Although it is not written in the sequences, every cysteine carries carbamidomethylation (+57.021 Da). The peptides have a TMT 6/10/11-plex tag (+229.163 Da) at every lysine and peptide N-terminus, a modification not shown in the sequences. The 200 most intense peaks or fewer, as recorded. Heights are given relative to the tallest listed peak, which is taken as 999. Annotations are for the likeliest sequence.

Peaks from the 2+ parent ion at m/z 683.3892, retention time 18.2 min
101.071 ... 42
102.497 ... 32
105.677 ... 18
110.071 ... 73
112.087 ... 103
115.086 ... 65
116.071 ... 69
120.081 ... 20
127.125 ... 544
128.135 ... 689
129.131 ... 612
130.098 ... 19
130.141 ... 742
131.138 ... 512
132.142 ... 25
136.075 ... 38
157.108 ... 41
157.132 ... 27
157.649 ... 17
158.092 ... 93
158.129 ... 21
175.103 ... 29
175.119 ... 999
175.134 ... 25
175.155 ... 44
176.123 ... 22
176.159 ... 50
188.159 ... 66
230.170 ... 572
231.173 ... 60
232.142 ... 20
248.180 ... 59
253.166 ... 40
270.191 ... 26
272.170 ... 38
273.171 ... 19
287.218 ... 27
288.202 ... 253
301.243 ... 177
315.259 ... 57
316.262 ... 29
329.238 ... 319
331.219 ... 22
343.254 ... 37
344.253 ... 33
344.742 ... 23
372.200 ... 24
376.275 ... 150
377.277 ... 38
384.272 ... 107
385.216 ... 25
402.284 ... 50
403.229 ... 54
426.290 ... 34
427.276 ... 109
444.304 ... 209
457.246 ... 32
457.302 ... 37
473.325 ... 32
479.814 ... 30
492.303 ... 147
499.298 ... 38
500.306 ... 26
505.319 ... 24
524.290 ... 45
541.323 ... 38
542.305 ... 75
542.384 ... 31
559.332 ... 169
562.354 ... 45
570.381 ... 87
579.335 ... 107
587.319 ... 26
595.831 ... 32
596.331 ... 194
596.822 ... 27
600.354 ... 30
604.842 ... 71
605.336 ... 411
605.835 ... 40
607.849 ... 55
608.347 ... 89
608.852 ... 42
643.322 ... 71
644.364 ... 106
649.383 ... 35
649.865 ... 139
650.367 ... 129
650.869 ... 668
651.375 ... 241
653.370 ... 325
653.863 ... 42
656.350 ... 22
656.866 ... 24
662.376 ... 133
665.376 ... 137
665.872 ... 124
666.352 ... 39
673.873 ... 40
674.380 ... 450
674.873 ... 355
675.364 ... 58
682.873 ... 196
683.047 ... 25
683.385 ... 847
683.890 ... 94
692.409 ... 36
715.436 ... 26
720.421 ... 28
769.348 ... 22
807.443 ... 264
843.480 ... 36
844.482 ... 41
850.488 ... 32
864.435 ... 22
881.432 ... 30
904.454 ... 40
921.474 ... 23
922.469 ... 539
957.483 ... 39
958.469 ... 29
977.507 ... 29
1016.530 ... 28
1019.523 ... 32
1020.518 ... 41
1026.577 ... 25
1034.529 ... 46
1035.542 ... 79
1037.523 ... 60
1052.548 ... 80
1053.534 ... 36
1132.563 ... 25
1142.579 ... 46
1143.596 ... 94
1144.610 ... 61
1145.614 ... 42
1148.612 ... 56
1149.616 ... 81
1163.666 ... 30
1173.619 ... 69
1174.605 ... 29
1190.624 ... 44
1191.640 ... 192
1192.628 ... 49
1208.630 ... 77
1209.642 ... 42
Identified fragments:
y1 +R 175.119
y2 +R 331.219
y3 +I 444.304
y4 +D 559.332
y8 1037.523
b1 +V 329.238
b2 +Y 492.303
b3 +S 579.335
b4 +L 692.409
b5 +D 807.443
b6 +D 922.469
b7 +I 1035.542
b8 +R 1191.640
b8++ 596.331
y1-H2O 157.108
y1-NH3 158.092
y3-H2O 426.290
y3-NH3 427.276
y4-H2O 541.323
y4-NH3 542.305
y5-H2O 656.350
y6-H2O++ 385.216
y8-H2O 1019.523
y8-NH3 1020.518
b6-H2O 904.454
b8-NH3 1174.605
b8-H2O++ 587.319
a1 301.243
a8 1163.666
precursor-H2O++ 674.380
precursor-NH3++ 674.873
precursor++ 683.385
int. IR 270.191
Imm-R-NH3 112.087
Imm-Y 136.075
tag ion 230.170
reporter ion 127.125
reporter ion 128.135
reporter ion 129.131
reporter ion 130.141
reporter ion 131.138
reporter ion iso1 132.142
y1 iso1 176.123
tag ion iso1 231.173
precursor++ iso1 683.890
First choice: VYSLDDIRR (near certain)
Mods: only the fixed ones | Monoisotopic mass: 1364.7615 Da | Cleavages seen: 8 of 8 | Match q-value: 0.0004 | Observed mass: 1364.764 Da | Order taken from the database: none

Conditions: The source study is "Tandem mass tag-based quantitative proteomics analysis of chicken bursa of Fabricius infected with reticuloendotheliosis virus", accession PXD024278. Sample species: Gallus gallus. Experimental condition: strain: specific-pathogen-free chicken; material: bursa of Fabricius; fraction: 5. The sample was digested using trypsin. Instrument and fragmentation method: Q Exactive Plus, HCD.